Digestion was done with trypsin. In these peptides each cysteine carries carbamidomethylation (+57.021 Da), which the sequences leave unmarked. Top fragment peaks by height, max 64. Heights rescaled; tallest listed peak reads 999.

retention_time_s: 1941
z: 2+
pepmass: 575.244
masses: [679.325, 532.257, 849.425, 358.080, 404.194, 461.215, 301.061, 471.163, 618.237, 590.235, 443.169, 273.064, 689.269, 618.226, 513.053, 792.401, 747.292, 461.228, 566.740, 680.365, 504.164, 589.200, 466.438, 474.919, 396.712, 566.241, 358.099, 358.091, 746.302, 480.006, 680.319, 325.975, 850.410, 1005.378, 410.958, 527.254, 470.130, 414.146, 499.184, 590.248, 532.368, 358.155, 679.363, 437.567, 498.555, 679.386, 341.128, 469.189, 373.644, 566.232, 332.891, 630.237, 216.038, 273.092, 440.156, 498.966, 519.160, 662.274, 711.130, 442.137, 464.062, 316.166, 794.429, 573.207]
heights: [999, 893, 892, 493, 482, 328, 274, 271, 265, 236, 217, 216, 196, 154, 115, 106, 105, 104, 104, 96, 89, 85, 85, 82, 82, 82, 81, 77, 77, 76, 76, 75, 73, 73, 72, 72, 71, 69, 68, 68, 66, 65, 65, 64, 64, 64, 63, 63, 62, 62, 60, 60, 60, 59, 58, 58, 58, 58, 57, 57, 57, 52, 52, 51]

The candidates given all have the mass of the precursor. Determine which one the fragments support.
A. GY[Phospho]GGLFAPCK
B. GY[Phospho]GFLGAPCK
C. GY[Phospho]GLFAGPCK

It is C, GY[Phospho]GLFAGPCK. Match counts for b and y ions: 7 for A, 9 for B and 13 for C.

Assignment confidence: 99%
Peak annotations: 679.325: y6+ | 532.257: y5+ | 849.425: y8+ | 358.080: b3+ | 404.194: y3+ | 461.215: y4+ | 301.061: b2+ | 471.163: b4+ | 618.237: b5+ | 590.235: a5+ | 443.169: a4+ | 273.064: a2+ | 689.269: b6+ | 792.401: y7+ | 566.740: parent-NH3++ | 396.712: y7++ | 566.241: parent-H2O++ | 746.302: b7+